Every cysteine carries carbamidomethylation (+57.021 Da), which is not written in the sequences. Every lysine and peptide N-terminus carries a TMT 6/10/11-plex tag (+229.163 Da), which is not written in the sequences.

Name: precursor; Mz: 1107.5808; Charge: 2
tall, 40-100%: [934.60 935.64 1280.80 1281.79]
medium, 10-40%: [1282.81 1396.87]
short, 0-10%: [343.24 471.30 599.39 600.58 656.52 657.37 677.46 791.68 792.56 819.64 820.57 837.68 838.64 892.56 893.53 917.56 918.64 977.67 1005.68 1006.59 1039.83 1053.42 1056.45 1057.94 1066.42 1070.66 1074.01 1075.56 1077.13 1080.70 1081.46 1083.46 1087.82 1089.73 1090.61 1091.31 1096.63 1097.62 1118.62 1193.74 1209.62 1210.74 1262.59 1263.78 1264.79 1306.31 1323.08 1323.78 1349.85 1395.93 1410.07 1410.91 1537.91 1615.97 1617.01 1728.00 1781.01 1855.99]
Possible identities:
  LQQGYN(deam)AIGFSQGGQFLR (firm)
Molecular formula: C97[13C]4H153N26[15N]O29
Mass error: +1.7 ppm
Matched intensity: 44%
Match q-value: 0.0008
Species: Mus musculus
Observed mass: 2213.147 Da
Residues the ladder does not order: S11-Q12, G13-R18
Explained peaks:
677.46	y(6)
892.56	y(8)
1039.83	y(9)
1096.63	y(10)
1209.62	y(11)
1280.80	y(12)
1395.93	y(13)
343.24	b(1)
471.30	b(2)
599.39	b(3)
656.52	b(4)
819.64	b(5)
934.60	b(6)
1005.68	b(7)
1118.62	b(8)
1537.91	b(12)
1263.78	y(12)-17
917.56	b(6)-17
791.68	a(5)
977.67	a(7)
1090.61	a(8)
600.58	b(3) M+1
820.57	b(5) M+1
893.53	y(8) M+1
1006.59	b(7) M+1
1264.79	y(12)-17 M+1

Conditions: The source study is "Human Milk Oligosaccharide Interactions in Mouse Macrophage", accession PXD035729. Material from Mus musculus was analysed. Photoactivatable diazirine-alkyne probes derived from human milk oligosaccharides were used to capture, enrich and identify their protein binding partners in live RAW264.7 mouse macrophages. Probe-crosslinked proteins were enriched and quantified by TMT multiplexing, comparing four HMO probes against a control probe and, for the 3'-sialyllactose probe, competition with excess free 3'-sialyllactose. Experimental condition: strain: RAW 264.7; material: macrophage cells; extract: streptavidin enrichment of probe-crosslinked proteins. The digest was prepared with trypsin. Ions fragmented via CID. Fragment tolerance: 0.5 m/z.